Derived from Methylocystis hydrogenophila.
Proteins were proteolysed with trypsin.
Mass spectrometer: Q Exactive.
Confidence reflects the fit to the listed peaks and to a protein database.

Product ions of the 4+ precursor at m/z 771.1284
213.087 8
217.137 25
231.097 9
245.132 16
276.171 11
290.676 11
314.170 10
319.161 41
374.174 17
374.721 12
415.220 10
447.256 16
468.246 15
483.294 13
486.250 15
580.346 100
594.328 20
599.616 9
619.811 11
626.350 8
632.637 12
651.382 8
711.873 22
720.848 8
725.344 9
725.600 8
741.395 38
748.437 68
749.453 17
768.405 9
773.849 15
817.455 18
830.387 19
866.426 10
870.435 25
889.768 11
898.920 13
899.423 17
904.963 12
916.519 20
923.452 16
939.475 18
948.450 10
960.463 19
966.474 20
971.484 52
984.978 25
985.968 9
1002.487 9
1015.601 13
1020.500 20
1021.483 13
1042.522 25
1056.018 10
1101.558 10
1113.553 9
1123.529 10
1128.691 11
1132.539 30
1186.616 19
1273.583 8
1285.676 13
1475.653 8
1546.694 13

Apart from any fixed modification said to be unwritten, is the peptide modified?
Yes, it carries carbamidomethylation on C19.

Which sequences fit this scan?
AIETAGFKPGVDVHLASDC[Carbamidomethyl]AATEFFKDGK - secure, 99%

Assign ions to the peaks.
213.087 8 internal ET-H2O
217.137 25 none
231.097 9 internal ET
245.132 16 none
276.171 11 internal FK
290.676 11 none
314.170 10 b3
319.161 41 y3
374.174 17 none
374.721 12 none
415.220 10 b4
447.256 16 y4
468.246 15 b5-H2O
483.294 13 none
486.250 15 b5
580.346 100 none
594.328 20 y5
599.616 9 y16 3+
619.811 11 none
626.350 8 none
632.637 12 y17 3+
651.382 8 none
711.873 22 b14 2+
720.848 8 none
725.344 9 none
725.600 8 none
741.395 38 y6
748.437 68 none
749.453 17 none
768.405 9 b15 2+
773.849 15 y14 2+
817.455 18 none
830.387 19 y15 2+
866.426 10 none
870.435 25 y7
889.768 11 y25 3+
898.920 13 y16 2+
899.423 17 y16 2+ M+1
904.963 12 b18 2+
916.519 20 none
923.452 16 y26 3+
939.475 18 none
948.450 10 y17 2+
960.463 19 none
966.474 20 y27 3+
971.484 52 y8
984.978 25 b19 2+
985.968 9 none
1002.487 9 none
1015.601 13 none
1020.500 20 b20 2+
1021.483 13 none
1042.522 25 y9
1056.018 10 b21 2+
1101.558 10 none
1113.553 9 y10
1123.529 10 y21-H2O 2+
1128.691 11 none
1132.539 30 y21 2+
1186.616 19 b12
1273.583 8 y11
1285.676 13 b13
1475.653 8 y13
1546.694 13 y14

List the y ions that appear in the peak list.
y3, y4, y5, y6, y7, y8, y9, y10, y11, y13, y14, y15, y16, y17, y21, y25, y26 and y27.

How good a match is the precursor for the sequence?
Calculated m/z 771.1301 implies an error of -2.2 ppm.